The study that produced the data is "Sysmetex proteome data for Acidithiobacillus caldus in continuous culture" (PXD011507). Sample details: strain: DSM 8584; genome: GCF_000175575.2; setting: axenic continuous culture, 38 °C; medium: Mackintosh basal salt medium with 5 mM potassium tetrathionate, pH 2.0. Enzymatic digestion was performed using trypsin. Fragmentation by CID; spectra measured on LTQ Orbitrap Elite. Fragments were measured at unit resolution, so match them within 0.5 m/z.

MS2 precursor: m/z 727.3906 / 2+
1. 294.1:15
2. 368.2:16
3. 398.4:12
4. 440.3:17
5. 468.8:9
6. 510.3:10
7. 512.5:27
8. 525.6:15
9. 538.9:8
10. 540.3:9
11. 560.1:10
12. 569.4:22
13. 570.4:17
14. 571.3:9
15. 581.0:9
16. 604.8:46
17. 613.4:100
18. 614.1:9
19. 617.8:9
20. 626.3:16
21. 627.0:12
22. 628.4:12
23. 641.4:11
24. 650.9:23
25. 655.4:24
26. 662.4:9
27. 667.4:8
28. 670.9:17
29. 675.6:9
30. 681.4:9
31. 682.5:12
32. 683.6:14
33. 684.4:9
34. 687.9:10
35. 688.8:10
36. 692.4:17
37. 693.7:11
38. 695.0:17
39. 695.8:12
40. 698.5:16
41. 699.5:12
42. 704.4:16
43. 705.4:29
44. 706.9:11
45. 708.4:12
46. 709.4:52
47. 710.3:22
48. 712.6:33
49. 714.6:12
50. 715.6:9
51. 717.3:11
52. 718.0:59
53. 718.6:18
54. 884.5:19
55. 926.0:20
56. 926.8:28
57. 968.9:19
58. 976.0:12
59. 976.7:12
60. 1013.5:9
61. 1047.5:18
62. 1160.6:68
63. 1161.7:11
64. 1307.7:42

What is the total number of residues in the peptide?
Residues: 11.

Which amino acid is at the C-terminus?
Lysine, i.e. K.

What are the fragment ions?
294.1  y2
570.4  y4
613.4  y9^2
670.9  y10^2
884.5  b7
1047.5  b8
1160.6  b9
1307.7  b10
681.4  y5-H2O
718.0  precursor-H2O^2
571.3  y4 iso1
1161.7  b9 iso1

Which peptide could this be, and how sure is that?
LDQELREYLFK (99%)

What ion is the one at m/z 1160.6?
m/z 1160.6, ion b9, the first 9 residues (LDQELREYL), charge 1+.